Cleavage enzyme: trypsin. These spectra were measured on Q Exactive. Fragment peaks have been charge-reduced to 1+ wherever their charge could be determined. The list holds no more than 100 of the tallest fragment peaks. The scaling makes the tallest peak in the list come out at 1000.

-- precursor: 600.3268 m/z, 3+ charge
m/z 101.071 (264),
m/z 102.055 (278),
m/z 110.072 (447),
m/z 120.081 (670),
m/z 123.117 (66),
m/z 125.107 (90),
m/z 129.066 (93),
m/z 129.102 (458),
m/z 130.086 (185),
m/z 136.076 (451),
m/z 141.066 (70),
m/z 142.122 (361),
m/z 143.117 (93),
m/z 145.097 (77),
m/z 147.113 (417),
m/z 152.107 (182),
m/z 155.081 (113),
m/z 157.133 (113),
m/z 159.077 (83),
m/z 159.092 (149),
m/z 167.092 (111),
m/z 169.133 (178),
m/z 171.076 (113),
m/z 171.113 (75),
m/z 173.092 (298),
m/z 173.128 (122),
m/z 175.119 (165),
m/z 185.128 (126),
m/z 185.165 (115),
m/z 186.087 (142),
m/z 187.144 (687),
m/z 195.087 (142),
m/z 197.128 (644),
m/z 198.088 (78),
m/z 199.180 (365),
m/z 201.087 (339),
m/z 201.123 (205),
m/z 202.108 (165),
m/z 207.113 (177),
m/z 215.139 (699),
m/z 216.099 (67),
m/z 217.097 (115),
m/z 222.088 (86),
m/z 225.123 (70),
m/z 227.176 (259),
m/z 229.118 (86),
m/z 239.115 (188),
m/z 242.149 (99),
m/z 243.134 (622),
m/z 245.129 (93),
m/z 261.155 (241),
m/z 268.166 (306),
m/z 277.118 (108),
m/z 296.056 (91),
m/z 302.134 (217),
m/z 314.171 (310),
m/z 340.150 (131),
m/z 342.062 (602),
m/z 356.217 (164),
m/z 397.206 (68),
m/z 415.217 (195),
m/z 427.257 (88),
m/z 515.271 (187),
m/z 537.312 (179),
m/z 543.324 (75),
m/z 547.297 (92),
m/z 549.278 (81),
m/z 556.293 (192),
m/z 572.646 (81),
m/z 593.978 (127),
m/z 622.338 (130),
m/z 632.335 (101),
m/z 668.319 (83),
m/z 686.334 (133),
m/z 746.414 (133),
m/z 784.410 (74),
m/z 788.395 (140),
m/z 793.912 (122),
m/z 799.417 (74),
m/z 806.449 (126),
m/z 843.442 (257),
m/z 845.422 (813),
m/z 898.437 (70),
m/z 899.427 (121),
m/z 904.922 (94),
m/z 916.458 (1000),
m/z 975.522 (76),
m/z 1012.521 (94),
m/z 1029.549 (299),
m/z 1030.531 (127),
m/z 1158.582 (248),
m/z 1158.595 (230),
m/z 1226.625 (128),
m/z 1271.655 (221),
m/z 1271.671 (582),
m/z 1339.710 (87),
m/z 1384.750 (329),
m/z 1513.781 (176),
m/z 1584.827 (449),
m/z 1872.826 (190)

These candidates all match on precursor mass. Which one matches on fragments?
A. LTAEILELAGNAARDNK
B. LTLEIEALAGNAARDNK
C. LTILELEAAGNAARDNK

The answer is A. Compare the matched b and y ions: 15 for A, 10 for B and 8 for C.

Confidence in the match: 99%
Fragment assignments: 102.055 (imm E), 129.102 (y1-H2O), 130.086 (y1-NH3), 147.113 (y1), 187.144 (a2), 197.128 (b2-H2O), 215.139 (b2), 242.149 (internal LAG), 261.155 (y2), 268.166 (b3-H2O), 302.134 (internal TAE), 314.171 (internal AEI), 356.217 (internal EIL), 397.206 (b4-H2O), 415.217 (b4), 427.257 (internal AEIL), 515.271 (y10++), 784.410 (y15-NH3++), 788.395 (y7), 843.442 (y16++), 845.422 (y8), 898.437 (y9-H2O), 899.427 (y9-NH3), 916.458 (y9), 1012.521 (y10-NH3), 1029.549 (y10), 1158.582 (y11), 1271.671 (y12), 1384.750 (y13), 1513.781 (y14), 1584.827 (y15)